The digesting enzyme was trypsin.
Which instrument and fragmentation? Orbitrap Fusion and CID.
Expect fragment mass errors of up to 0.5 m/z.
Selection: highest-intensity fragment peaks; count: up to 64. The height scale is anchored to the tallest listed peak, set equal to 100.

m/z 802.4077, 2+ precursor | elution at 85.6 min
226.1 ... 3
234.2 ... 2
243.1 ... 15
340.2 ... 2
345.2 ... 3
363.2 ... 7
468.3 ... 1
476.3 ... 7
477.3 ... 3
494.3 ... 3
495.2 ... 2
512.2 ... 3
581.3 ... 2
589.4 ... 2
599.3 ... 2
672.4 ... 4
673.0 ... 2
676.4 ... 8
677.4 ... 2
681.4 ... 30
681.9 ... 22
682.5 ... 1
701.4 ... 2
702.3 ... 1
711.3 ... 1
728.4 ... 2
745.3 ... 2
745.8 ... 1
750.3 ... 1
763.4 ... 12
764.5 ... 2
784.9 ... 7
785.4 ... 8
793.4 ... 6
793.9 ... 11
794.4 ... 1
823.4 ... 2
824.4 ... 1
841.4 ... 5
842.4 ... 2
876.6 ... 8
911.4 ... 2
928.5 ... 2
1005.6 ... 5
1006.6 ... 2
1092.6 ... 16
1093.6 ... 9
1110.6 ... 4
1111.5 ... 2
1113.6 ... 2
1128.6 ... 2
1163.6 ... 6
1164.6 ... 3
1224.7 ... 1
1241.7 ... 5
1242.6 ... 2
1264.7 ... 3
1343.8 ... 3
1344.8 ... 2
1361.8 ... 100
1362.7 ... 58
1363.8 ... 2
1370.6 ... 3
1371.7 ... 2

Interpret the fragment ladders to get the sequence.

Precursor m/z 802.4077, charge 2+, neutral mass 1602.801 Da.

y series, read from the C-terminus, beginning at water plus a proton (19.018):
y2 234.2: +215.2 = a mass that would fit K/Q + S, or N + T
y3 363.2: +129.0 = E
y4 476.3: +113.1 = L/I
y5 589.4: +113.1 = L/I
y6 676.4: +87.0 = S
y7 763.4: +87.0 = S
y8 876.6: +113.2 = L/I
y9 1005.6: +129.0 = E
y10 1092.6: +87.0 = S
y11 1163.6: +71.0 = A
y12 1264.7: +101.1 = T
y13 1361.8: +97.1 = P
From the last y ion to the intact peptide (MH+): 242.0 = a mass that would fit E + L/I, or K/Q + N

From the N-terminus, the b series, with one proton (1.007) as its origin:
b2 243.1: +242.1 = a mass that would fit E + L/I, or K/Q + N
b 512.2: +269.1 = a mass that would fit L/I + R
b 599.3: +87.1 = S
b 728.4: +129.1 = E
b 841.4: +113.0 = L/I
b 928.5: +87.1 = S
b 1128.6: +200.1 = a mass that would fit A + E, or L/I + S, or T + V
b 1241.7: +113.1 = L/I
b 1370.6: +128.9 = E
Remaining mass between the last b ion and MH+ - H2O: 215.2 = a mass that would fit K/Q + S, or N + T

The steps fix <242.1>PTASELSSLLE<215.2>, where a mass stands for residues that they leave open. Leu and Ile weigh the same, so both are written L.

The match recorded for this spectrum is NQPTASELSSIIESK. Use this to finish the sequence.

242.1 Da is NQ, whose residues add up to 242.102.
215.2 Da is SK, whose residues add up to 215.127.
The whole peptide comes to 1602.810 Da, against 1602.801 measured.

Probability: 0.99
Marked peaks:
| m/z | ion |
|---|---|
| 226.1 | b2-NH3 |
| 234.2 | y2 |
| 243.1 | b2 |
| 345.2 | y3-H2O |
| 363.2 | y3 |
| 476.3 | y4 |
| 477.3 | y4 iso1 |
| 494.3 | b5-H2O |
| 512.2 | b5 |
| 581.3 | b6-H2O |
| 589.4 | y5 |
| 599.3 | b6 |
| 672.4 | y13-H2O++ |
| 676.4 | y6 |
| 677.4 | y6 iso1 |
| 681.4 | y13++ |
| 728.4 | b7 |
| 763.4 | y7 |
| 764.5 | y7 iso1 |
| 793.4 | p-H2O++ |
| 823.4 | b8-H2O |
| 841.4 | b8 |
| 842.4 | b8 iso1 |
| 876.6 | y8 |
| 911.4 | b9-NH3 |
| 928.5 | b9 |
| 1005.6 | y9 |
| 1006.6 | y9 iso1 |
| 1092.6 | y10 |
| 1093.6 | y10 iso1 |
| 1110.6 | b11-H2O |
| 1128.6 | b11 |
| 1163.6 | y11 |
| 1164.6 | y11 iso1 |
| 1241.7 | b12 |
| 1242.6 | b12 iso1 |
| 1264.7 | y12 |
| 1343.8 | y13-H2O |
| 1344.8 | y13-H2O iso1 |
| 1361.8 | y13 |
| 1362.7 | y13 iso1 |
| 1370.6 | b13 |
| 1371.7 | b13 iso1 |